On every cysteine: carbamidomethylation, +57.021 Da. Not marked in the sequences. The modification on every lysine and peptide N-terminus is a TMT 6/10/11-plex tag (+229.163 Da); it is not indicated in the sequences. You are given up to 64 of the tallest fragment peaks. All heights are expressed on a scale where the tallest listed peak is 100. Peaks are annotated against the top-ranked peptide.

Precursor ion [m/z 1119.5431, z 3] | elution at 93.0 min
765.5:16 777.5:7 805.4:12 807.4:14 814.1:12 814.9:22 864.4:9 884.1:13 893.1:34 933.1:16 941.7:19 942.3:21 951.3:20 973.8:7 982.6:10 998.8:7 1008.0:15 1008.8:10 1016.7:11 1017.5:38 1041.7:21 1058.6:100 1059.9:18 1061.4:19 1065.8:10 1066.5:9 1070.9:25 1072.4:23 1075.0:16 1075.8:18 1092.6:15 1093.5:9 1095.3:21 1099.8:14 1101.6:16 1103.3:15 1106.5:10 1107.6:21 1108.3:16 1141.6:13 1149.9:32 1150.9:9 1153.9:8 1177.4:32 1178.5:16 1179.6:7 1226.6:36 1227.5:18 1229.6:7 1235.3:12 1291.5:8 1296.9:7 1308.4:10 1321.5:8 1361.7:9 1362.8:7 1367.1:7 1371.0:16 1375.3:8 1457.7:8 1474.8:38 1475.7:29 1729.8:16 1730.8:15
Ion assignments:
- 777.5: y5
- 1058.6: y8
- 1226.6: y10
- 942.3: y16^2+
- 998.8: y17^2+
- 807.4: b5
- 951.3: b7
- 1177.4: b9
- 1361.7: b11
- 1474.8: b12
- 814.9: b14^2+
- 1729.8: b15
- 982.6: b17^2+
- 1149.9: b20^2+
- 1457.7: b12-NH3
- 1017.5: b18-H3PO4^2+
- 864.4: y6 or b6
- 893.1: y16-H3PO4^2+ or y15^2+
- 1065.8: b19-H3PO4^2+ or b18^2+
- 1178.5: b9 iso1
- 1227.5: y10 iso1
- 1362.8: b11 iso1
- 1475.7: b12 iso1
- 1730.8: b15 iso1
Putative peptide: MQNGFGSPEPSLPGTPHS(ph)PAPPSGGTWK
How sure: fairly high
Modified residues: phosphorylation on S18
Formula: C141[13C]8H225N36[15N]2O46PS
Monoisotopic mass: 3355.6103 Da
Matched intensity: 50%
Protein: Zinc finger protein 687 (ZNF687, Q8N1G0)
Protein positions: 123-150
Taxon: Homo sapiens
Neutral mass: 3355.607 Da

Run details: Sample species: Homo sapiens. The sample: strain: HEK293T; material: cells; extract: phosphopeptide enrichment (Fe-NTA); fraction: 1. The protease used was trypsin. The instrument in this experiment was Orbitrap Fusion Lumos; ions were fragmented by CID. MS2 resolution: low (0.5 m/z tolerance).